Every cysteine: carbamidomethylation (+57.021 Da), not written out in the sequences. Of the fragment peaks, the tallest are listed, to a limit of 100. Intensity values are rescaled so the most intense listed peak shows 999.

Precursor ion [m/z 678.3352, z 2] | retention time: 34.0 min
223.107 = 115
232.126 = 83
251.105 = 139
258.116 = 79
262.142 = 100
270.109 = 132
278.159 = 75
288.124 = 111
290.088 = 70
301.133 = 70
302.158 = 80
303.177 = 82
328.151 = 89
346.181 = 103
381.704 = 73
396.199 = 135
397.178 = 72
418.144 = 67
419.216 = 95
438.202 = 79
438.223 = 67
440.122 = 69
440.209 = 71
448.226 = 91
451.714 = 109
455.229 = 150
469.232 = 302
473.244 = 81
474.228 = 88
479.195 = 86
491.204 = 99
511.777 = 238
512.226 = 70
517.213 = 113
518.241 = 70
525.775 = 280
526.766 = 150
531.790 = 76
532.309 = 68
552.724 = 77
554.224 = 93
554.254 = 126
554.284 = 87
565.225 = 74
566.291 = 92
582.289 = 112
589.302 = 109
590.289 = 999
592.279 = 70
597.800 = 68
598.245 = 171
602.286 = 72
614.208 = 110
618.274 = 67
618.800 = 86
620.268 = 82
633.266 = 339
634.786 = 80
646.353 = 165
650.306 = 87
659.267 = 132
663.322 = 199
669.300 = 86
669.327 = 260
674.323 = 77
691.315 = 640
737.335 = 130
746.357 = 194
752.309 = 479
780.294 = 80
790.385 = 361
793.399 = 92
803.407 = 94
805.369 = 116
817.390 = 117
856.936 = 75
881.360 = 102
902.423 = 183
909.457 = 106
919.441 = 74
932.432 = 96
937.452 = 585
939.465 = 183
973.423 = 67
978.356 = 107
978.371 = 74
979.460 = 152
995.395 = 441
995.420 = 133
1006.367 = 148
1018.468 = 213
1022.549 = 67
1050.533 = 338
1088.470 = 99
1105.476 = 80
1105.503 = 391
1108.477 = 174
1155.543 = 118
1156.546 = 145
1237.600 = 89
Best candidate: SLSEHHVFLEGT
Estimated confidence: 99%
Mods: none
Calculated monoisotopic mass: 1354.6517 Da
Matched intensity: 35%
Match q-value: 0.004
Peptide ends: one end was not made by the enzyme
Stretches of unproven order: S1-L2, S3-E4
Annotated peaks:
590.289	b10 2+
691.315	b6
937.452	b8
790.385	b7
1050.533	b9
469.232	b8 2+
525.775	b9 2+
669.327	parent-H2O 2+
663.322	a6
939.465	y8
1156.546	y10 iso1
554.254	b5
1155.543	y10
288.124	y3-H2O
909.457	a8
419.216	y4
566.291	y5
618.800	b11 2+
919.441	b8-H2O

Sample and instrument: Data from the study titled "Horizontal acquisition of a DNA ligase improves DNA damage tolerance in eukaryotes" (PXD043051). Organism of origin: Adineta vaga. Conditions of this sample: material: whole animal soluble protein extract. Protease: trypsin. Run on timsTOF Pro.